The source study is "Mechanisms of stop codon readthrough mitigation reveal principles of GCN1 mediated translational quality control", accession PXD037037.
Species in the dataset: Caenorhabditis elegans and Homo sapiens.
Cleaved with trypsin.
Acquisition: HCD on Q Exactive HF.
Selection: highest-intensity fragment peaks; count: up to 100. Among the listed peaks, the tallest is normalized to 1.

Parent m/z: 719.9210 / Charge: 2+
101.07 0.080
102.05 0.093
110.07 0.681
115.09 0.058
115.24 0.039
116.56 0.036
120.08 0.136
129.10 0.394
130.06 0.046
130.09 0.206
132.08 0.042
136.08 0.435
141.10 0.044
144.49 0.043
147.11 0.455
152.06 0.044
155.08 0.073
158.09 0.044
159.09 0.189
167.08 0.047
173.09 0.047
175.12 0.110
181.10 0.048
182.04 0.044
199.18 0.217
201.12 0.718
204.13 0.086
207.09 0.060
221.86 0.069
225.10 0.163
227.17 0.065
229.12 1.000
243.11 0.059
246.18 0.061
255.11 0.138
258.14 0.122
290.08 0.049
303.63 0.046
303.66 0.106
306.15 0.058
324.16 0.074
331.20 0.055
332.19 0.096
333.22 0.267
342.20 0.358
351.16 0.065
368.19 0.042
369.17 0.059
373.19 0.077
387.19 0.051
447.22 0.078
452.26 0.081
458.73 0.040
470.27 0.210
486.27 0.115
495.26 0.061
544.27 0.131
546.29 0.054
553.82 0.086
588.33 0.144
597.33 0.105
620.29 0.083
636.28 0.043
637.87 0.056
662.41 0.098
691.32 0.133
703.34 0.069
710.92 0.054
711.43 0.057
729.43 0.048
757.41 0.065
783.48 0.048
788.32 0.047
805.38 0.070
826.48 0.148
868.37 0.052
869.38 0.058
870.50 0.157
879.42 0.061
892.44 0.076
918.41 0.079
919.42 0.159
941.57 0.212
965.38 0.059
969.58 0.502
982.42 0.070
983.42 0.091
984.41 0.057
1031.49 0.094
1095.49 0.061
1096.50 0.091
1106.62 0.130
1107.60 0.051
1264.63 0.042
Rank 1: DRLLASTLVHSVK - 0.99
Formula: C63H111N19O19 | Precursor mass error: -2.0 ppm | Share of listed intensity explained: 37% | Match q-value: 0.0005 | Order taken from the database: R2-S6
Labelled peaks:
Imm-H: 110.07
y1-H2O: 129.10
y1-NH3: 130.09
y1: 147.11
y2: 246.18
b2-NH3: 255.11
VHS internal: 324.16
y3: 333.22
b3-NH3: 368.19
y4-H2O: 452.26
y4: 470.27
b10^2: 553.82
b11-H2O^2: 588.33
b11^2: 597.33
b12-H2O^2: 637.87
y12^2: 662.41
p-H2O^2: 710.92
p-H2O^2+i: 711.43
a7: 729.43
b7: 757.41
y7: 783.48
b8: 870.50
a9: 941.57
b9: 969.58
b10: 1106.62